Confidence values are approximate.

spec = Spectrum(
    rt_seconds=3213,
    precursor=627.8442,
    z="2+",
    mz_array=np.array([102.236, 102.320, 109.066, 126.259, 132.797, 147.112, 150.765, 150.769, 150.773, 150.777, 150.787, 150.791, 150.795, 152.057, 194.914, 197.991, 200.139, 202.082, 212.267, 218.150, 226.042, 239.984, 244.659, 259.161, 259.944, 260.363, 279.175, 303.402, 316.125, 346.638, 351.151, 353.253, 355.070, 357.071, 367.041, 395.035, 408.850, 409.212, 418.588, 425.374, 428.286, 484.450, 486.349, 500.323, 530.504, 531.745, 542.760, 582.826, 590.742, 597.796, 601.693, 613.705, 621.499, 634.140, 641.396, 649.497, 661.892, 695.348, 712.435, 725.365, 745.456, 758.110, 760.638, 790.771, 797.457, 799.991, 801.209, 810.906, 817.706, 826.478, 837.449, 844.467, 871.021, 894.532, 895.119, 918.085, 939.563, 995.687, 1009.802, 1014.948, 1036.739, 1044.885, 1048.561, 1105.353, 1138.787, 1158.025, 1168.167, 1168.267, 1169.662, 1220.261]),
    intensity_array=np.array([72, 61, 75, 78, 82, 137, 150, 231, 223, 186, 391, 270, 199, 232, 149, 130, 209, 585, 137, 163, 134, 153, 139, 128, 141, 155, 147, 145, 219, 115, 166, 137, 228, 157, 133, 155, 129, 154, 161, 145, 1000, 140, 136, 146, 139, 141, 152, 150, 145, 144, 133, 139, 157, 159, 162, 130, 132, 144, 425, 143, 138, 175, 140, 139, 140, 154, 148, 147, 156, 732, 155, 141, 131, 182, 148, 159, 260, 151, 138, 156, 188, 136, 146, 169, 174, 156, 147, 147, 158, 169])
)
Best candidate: NSNINANVPLAK
Reliability: 99%
Not ruled out: none close
Mods: none
Chemical formula: C53H91N17O18
Monoisotopic mass: 1253.6728 Da
Mass error: +0.8 ppm
Intensity explained: 24%
Cleavages seen: 8 of 11
Protein match: Golgi apparatus protein 1 (CHLRE_12g512000v5, A0A2K3D2H8)
Location: 315-326
Peak assignments:
y4: 428.286
y8: 826.478
b2: 202.082
y7: 712.435
y9: 939.563
b3: 316.125
y2-H2O: 200.139
y2: 218.150
y6: 641.396
y1: 147.112

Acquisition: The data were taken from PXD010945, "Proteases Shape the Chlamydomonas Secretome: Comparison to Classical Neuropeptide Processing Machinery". Species: Chlamydomonas reinhardtii. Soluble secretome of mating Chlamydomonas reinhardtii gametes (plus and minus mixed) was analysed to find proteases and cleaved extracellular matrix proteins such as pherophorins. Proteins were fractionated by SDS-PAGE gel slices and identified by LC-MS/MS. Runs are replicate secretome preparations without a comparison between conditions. The proteins had been digested by trypsin. Acquisition instrument: Orbitrap Fusion.